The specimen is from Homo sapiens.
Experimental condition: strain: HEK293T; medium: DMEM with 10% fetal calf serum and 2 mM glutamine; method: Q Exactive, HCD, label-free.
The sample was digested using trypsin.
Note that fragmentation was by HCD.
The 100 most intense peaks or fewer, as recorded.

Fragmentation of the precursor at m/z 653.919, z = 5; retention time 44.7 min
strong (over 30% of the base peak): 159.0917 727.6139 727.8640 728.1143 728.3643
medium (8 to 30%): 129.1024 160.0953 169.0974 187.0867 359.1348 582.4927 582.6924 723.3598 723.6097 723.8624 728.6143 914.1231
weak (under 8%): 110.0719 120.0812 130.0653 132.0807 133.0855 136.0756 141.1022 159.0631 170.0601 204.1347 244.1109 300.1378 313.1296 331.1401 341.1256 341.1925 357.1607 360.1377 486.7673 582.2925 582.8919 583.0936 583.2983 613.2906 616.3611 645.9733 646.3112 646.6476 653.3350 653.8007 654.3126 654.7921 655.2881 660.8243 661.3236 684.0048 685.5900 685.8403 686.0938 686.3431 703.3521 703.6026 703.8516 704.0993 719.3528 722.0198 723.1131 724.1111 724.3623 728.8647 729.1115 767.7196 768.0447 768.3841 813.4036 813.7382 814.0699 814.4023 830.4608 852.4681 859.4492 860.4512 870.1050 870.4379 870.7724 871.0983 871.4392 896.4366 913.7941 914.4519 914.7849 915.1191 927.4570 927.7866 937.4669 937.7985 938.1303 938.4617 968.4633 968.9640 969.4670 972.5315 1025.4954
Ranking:
  DGWPAMGIHGDKSQQERDWVLNEFKHGK	confident, 99%
Mods: none; Elemental formula: C144H213N43O43S; Species: Homo sapiens
Peak labels:
159.0917  imm W
582.4927  y25^5+i
359.1348  b3
129.1024  y1-H2O
582.6924  y25^5+2i
160.0953  imm W+i
914.1231  y23^3+i
914.4519  y23^3+2i
813.7382  y20^3+i
870.4379  y22^3+i
814.0699  y20^3+2i
582.2925  y25^5
937.7985  y24^3+i
341.1925  y3
341.1256  b3-H2O
813.4036  y20^3
938.1303  y24^3+2i
913.7941  y23^3
870.7724  y22^3+2i
582.8919  y25^5+3i
110.0719  imm H
938.4617  y24^3+3i
859.4492  y7
914.7849  y23^3+3i
937.4669  y24^3
870.1050  y22^3
120.0812  imm F
814.4023  y20^3+3i
204.1347  y2
360.1377  b3+i
331.1401  a3
860.4512  y7+i
767.7196  y19^3
357.1607  internal-PAMG
486.7673  y8^2
616.3611  y5
972.5315  y8
300.1378  internal-PAM